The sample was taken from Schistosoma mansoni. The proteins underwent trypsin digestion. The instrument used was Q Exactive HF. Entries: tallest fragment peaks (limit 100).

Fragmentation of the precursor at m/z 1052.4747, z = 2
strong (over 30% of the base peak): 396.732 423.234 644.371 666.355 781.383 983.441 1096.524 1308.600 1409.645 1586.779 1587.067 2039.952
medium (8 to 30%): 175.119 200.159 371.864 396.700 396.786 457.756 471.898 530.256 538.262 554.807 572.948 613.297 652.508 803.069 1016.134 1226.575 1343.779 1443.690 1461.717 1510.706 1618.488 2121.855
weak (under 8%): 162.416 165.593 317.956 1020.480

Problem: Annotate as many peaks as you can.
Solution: y1 175.12; y3 423.23; b5 530.26; y4 538.26; y5 666.36; y6 781.38; y8 983.44; parent-CH4SO 2+ 1020.48; y9 1096.52; y11-CH4SO 1308.60; y12-CH4SO 1409.65; y13-CH4SO 1510.71

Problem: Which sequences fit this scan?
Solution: KGESQTTM(+15.99)ELSDDKDFTR
Estimated confidence: secure, 99%

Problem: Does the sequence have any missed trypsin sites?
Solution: 2, on the C-terminal side of K1 and K14.